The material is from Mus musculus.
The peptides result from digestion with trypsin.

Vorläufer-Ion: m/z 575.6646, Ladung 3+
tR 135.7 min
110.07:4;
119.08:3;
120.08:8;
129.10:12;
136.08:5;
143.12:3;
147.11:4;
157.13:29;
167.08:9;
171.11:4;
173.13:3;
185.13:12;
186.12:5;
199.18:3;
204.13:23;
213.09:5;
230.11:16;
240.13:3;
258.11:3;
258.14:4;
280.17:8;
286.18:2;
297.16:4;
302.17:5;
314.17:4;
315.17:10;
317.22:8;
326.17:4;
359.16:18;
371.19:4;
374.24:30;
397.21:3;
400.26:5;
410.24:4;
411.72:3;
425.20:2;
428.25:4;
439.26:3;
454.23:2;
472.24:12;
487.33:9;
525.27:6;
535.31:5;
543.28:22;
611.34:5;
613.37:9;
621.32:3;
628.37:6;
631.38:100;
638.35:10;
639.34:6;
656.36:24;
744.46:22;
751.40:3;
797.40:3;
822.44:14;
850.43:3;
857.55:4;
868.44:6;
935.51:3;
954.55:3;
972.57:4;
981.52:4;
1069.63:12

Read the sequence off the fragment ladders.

The neutral mass is 1723.972 Da for the 3+ precursor at m/z 575.6646.

y ladder, starting at 19.018 for water plus a proton, read from the C-terminus:
y1 147.11: +128.09 = K
y2 204.13: +57.02 = G
y3 317.22: +113.09 = L/I
y4 374.24: +57.02 = G
y5 487.33: +113.09 = L/I
y7 631.38: +144.05 = a gap that could be G + S
y8 744.46: +113.08 = L/I
y9 857.55: +113.09 = L/I
y10 972.57: +115.02 = tentatively D
y11 1069.63: +97.06 = P
What is left from the last y ion to MH+: 655.35 = an open gap

The b series goes from the N-terminus, and its starting value is a proton (1.007):
b2 185.13: +184.12 = a gap that could be A + L/I
b3 286.18: +101.05 = T
b5 543.28: +257.10 = a gap that could be A + W, or C(+57.02) + P, or E + Q
b6 656.36: +113.08 = L/I
b8 868.44: +212.08 = a gap that could be D + P
b9 981.52: +113.08 = L/I

That gives <184.12>T<257.10>LP<115.02>LL<144.05>LGLGK; these steps do not settle the rest. L = Leu or Ile.

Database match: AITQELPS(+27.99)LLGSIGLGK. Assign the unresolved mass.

184.12: AI, 184.121 by calculation
257.10: QE, 257.101 by calculation
115.02: S(+27.99), 115.027 by calculation
144.05: GS, 144.053 by calculation
Its calculated mass is 1723.972 Da, and the precursor gives 1723.972.

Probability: 90%
Interpreted peaks:
y1-H2O: 129.10
int. LG-CO: 143.12
y1: 147.11
a2: 157.13
int. LG: 171.11
b2: 185.13
y2-H2O: 186.12
y2: 204.13
int. PS(+27.99): 213.09
int. TQ: 230.11
int. LGS-H2O: 240.13
int. QE: 258.11
int. LGS: 258.14
b3: 286.18
int. GSIG: 315.17
y3: 317.22
int. LPS(+27.99): 326.17
int. TQE: 359.16
int. QEL: 371.19
y4: 374.24
b4-NH3: 397.21
int. LPS(+27.99)L: 439.26
int. ITQE: 472.24
y5: 487.33
b5-H2O: 525.27
y11^2+: 535.31
b5: 543.28
y7-H2O: 613.37
a6: 628.37
y7: 631.38
b6-H2O: 638.35
b6-NH3: 639.34
b6: 656.36
y8: 744.46
b8-H2O: 850.43
y9: 857.55
b8: 868.44
y10-H2O: 954.55
y10: 972.57
b9: 981.52
y11: 1069.63